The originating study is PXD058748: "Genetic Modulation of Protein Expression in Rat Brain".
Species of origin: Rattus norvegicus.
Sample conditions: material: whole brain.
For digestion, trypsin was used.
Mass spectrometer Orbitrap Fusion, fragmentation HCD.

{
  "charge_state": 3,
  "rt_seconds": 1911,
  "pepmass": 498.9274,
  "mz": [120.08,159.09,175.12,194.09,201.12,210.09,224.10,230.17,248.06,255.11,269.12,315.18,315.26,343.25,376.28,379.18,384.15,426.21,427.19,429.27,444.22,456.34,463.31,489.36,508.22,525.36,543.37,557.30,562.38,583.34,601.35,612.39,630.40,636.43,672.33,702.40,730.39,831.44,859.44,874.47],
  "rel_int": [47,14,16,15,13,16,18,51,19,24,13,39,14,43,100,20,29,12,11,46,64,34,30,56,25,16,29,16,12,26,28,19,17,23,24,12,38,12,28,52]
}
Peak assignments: y1 +R 175.12, y3 +GM[+15.9949] 379.18, y4 +E 508.22, b1 +[+229.1629]-L 343.25, b2 +L 456.34, b3 +S 543.37, b4 +S 630.40, b6 +ED 874.47, y3-CH4SO 315.18, y4-CH4SO 444.22, y5-CH4SO 557.30, y6-CH4SO 672.33, b3-H2O 525.36, b4-H2O 612.39, a1 315.26, tag ion 230.17
Shortlist:
1. [+229.1629]-LLSSEDIEGM[+15.9949]R | 99%
Modifications: a TMT 6/10/11-plex tag on the N-terminus and oxidation on M10
Formula: C59[13C]4H108N15[15N]O23S
Monoisotopic mass: 1493.7598 Da
Error: +0.3 ppm
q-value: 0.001
Residues whose order the peaks leave open: E5-D6, G9-M10